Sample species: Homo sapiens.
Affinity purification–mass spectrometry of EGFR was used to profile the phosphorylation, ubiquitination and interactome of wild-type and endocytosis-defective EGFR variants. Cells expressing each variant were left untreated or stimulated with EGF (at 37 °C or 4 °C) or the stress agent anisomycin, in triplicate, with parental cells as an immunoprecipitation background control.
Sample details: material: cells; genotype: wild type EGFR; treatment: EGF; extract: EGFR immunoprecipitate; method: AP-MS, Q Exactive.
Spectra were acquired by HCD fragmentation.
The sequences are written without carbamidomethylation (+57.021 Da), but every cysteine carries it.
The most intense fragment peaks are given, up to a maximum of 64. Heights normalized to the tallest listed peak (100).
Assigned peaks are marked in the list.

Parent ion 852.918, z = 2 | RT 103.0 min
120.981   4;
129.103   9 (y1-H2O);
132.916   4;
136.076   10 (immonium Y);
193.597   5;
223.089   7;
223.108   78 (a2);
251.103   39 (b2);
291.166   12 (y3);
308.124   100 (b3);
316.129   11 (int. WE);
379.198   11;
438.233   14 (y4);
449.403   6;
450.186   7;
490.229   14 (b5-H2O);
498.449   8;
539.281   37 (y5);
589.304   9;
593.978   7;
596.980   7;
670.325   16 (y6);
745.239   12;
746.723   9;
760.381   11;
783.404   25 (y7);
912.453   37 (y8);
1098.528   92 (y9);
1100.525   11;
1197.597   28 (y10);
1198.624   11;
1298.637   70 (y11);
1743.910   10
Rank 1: SYGVTVWELMTFGSK 99%
Formula: C79H117N17O23S; Backbone bonds with an ion: 11 of 14; Protein match: Epidermal growth factor receptor (EGFR, P00533); Observed mass: 1703.821 Da